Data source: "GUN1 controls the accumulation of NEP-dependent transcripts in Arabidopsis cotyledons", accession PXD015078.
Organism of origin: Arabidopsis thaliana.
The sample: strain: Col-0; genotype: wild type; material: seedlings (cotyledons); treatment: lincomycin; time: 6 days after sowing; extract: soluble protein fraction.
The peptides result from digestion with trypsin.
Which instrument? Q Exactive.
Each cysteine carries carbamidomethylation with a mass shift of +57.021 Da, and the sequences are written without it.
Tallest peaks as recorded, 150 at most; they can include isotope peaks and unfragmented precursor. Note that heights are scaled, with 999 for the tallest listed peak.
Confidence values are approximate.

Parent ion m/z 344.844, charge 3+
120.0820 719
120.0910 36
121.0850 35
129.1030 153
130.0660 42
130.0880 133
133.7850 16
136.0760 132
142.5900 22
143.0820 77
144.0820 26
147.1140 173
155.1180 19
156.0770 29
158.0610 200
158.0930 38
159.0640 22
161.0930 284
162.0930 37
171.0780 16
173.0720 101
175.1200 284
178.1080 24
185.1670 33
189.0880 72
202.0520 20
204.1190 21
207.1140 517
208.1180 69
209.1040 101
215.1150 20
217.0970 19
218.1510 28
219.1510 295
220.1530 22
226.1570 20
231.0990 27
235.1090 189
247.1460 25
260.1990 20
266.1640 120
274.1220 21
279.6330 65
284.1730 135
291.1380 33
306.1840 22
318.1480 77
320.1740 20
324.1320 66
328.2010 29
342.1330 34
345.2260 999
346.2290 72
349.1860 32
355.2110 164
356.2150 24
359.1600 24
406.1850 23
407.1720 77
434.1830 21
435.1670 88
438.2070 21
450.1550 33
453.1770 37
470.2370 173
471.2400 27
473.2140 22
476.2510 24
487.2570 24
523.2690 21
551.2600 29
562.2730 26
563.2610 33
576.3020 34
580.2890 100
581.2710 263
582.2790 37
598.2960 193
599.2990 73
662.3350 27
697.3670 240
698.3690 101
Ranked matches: {"TSFVQDAHK": 0.99}
PTMs: none
Chemical formula: C45H69N13O15
Explained intensity: 61%
Bonds covered: 7 of 8
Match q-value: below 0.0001
Neutral mass: 1031.510 Da
Fragment annotation: imm(F) = 120.0820, imm(F) iso1 = 121.0850, y1-H2O = 129.1030, y1-NH3 = 130.0880, y2 2+ = 142.5900, y1 = 147.1140, a2 = 161.0930, b2-H2O = 171.0780, y3 2+ = 178.1080, b2 = 189.0880, internal-SF-CO = 207.1140, internal-SF-CO iso1 = 208.1180, internal-AH = 209.1040, internal-SF-H2O = 217.0970, internal-FV-CO = 219.1510, internal-FV-CO iso1 = 220.1530, internal-SF = 235.1090, internal-FV = 247.1460, y2-H2O = 266.1640, y2 = 284.1730, y5-NH3 2+ = 291.1380, b3-H2O = 318.1480, internal-DAH = 324.1320, y6 2+ = 349.1860, y3 = 355.2110, y3 iso1 = 356.2150, y4 = 470.2370, y4 iso1 = 471.2400, y5-H2O = 580.2890, y5-NH3 = 581.2710, y5-NH3 iso1 = 582.2790, y5 = 598.2960, y5 iso1 = 599.2990, y6 = 697.3670, y6 iso1 = 698.3690